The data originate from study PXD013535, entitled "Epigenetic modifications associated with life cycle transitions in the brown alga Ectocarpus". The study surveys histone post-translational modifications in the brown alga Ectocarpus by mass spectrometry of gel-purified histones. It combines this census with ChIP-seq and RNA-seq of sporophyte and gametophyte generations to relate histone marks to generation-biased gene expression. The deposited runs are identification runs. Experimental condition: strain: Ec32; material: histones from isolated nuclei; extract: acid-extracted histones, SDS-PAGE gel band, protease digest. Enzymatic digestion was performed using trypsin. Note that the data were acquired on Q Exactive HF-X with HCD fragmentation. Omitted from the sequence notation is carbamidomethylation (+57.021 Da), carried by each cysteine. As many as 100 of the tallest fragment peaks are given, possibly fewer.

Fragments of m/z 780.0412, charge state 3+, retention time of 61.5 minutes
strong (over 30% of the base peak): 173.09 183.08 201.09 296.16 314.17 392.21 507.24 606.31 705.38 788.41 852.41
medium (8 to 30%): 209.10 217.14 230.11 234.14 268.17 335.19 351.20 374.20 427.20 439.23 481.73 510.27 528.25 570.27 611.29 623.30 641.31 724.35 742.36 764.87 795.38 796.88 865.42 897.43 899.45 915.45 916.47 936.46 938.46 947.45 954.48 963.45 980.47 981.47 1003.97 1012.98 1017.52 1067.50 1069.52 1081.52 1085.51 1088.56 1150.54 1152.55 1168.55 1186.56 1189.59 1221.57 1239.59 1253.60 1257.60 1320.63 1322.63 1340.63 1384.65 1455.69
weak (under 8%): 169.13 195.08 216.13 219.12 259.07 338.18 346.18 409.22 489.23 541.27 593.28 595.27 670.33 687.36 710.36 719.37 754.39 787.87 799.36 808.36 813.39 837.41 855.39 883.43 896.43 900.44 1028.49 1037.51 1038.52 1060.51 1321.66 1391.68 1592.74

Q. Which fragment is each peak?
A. 173.09: a2, 183.08: b2-H2O, 201.09: b2, 209.10: internal-HA, 216.13: y2-H2O, 230.11: internal-TQ, 234.14: y2, 296.16: b3-H2O, 314.17: b3, 335.19: y3, 338.18: internal-TVH, 346.18: internal-LMT, 374.20: y4-H2O, 392.21: y4, 409.22: internal-TVHA, 427.20: b4-H2O, 439.23: internal-TTVH, 481.73: y9-H2O^2, 489.23: y5-H2O, 507.24: y5, 528.25: b5-H2O, 541.27: y10^2, 606.31: y6, 687.36: y7-H2O, 705.38: y7, 764.87: y15-CH4SO^2, 787.87: y15-H2O^2, 788.41: y8-CH4SO, 796.88: y15^2, 808.36: b15-H2O^2, 837.41: y16-H2O^2, 852.41: y8, 865.42: b8-H2O, 883.43: b8, 915.45: y18-CH4SO^2, 936.46: b9-H2O, 938.46: y18-H2O^2, 947.45: y18^2, 954.48: b9, 963.45: y9-NH3, 980.47: y9, 981.47: y9+i, 1003.97: y19-H2O^2, 1012.98: y19^2, 1017.52: y10-CH4SO, 1037.51: y20-CH4SO^2, 1060.51: y20-H2O^2, 1067.50: b10-H2O, 1069.52: y20^2, 1081.52: y10, 1085.51: b10, 1088.56: y11-CH4SO, 1152.55: y11, 1168.55: b11-H2O, 1186.56: b11, 1239.59: b12-H2O, 1253.60: y12, 1257.60: b12, 1340.63: b13-H2O, 1384.65: y13, 1391.68: y14-CH4SO, 1455.69: y14, 1592.74: y15

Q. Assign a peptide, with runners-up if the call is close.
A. EALMTTVHAMTATQM(ox)VVDGTSK (prob. 99%)

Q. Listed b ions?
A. b2, b3, b8, b9, b10, b11 and b12.

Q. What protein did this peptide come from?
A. Glyceraldehyde-3-phosphate dehydrogenase (GAP, D7FSU9), residues 214 to 235.